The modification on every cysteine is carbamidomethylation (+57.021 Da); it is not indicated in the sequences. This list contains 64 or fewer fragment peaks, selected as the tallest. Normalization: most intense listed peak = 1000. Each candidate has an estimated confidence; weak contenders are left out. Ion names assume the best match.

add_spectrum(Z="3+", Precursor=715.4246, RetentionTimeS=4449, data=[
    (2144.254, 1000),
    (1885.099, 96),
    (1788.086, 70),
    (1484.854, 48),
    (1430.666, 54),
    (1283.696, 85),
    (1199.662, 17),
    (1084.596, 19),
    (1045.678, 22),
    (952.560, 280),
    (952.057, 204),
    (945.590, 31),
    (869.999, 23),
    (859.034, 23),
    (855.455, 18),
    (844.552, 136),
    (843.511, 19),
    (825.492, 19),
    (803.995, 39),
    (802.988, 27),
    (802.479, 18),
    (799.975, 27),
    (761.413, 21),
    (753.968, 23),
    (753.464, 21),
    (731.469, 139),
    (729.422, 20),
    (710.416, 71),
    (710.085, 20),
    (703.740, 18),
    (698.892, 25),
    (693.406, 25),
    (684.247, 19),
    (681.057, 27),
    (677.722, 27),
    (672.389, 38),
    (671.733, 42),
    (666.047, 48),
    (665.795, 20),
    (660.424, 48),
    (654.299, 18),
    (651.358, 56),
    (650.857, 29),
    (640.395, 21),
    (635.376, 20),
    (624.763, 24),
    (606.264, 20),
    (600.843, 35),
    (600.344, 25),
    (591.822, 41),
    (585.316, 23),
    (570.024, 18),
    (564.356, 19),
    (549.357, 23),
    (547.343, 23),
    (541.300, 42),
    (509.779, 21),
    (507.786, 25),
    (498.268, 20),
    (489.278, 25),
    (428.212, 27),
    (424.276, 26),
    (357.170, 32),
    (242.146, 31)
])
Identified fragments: [(547.343, "y5"), (660.424, "y6"), (731.469, "y7"), (844.552, "y8"), (945.590, "y9"), (802.479, "y15++"), (859.034, "y16++"), (1788.086, "y17"), (952.057, "y18++"), (242.146, "b2"), (357.170, "b3"), (428.212, "b4"), (541.300, "b5"), (1199.662, "b11"), (600.344, "b11++"), (650.857, "b12++"), (1484.854, "b14"), (1885.099, "b18"), (591.822, "b11-NH3++"), (1283.696, "b12-NH3"), (698.892, "b13-NH3++"), (2144.254, "precursor"), (600.843, "b11++ M+1"), (802.988, "y15++ M+1"), (952.560, "y18++ M+1")]
Call: LQDALTKKDSVTLALVTSLK - 99%
Molecular formula: C95H170N24O31 | Calculated mass: 2143.2464 Da | Error: +2.6 ppm | Intensity explained: 71% | Bonds covered: 10 of 19 | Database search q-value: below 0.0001

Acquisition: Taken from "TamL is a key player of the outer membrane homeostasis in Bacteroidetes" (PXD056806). Sample origin: Flavobacterium johnsoniae. Recorded for this sample: medium: CYE medium. Proteins were proteolysed with trypsin. Run on timsTOF Pro.